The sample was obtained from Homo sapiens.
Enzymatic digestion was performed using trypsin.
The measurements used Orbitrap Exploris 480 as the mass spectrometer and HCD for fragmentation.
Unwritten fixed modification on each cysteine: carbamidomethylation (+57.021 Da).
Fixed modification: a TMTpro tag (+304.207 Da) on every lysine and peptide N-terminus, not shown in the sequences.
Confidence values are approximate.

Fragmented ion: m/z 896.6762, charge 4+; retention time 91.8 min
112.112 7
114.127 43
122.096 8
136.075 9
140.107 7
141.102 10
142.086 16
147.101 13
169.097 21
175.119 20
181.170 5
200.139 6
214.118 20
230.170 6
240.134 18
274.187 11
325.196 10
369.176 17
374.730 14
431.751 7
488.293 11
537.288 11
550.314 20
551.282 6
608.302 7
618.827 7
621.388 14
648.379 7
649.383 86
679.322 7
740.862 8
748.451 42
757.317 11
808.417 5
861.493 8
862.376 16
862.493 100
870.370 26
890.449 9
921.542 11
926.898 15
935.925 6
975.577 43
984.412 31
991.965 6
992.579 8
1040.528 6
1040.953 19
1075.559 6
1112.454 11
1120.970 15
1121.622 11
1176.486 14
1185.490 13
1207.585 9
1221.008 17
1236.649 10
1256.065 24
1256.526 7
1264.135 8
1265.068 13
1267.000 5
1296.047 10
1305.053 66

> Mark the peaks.
175.119 y1
921.542 y5
992.579 y6
1121.622 y7
1236.649 y8
618.827 y8^2
740.862 y10^2
862.376 y11^2
926.898 y12^2
984.412 y13^2
1040.953 y14^2
1120.970 y15^2
1185.490 y16^2
1221.008 y17^2
1256.526 y18^2
1305.053 y19^2
870.370 y19^3
550.314 b3
649.383 b4
748.451 b5
862.493 b6
975.577 b7
1112.454 y15-NH3^2
1176.486 y16-H2O^2
1296.047 y19-H2O^2
621.388 a4
141.102 internal PA-CO
169.097 internal PA
214.118 internal VN
240.134 internal PAA
369.176 internal PAAE
136.075 Y immonium

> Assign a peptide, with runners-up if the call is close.
STGVVNIPAAECLDEY[Phospho]EDDEAGQKER, probability 99%

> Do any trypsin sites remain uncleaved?
missed=1; after K24.

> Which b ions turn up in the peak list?
b3, b4, b5, b6 and b7.

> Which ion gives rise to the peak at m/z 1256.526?
At m/z 1256.526: y18^2, corresponding to the last 18 residues (AAECLDEYEDDEAGQKER), charge 2+.

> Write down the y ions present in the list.
y1, y5, y6, y7, y8, y10, y11, y12, y13, y14, y15, y16, y17, y18 and y19.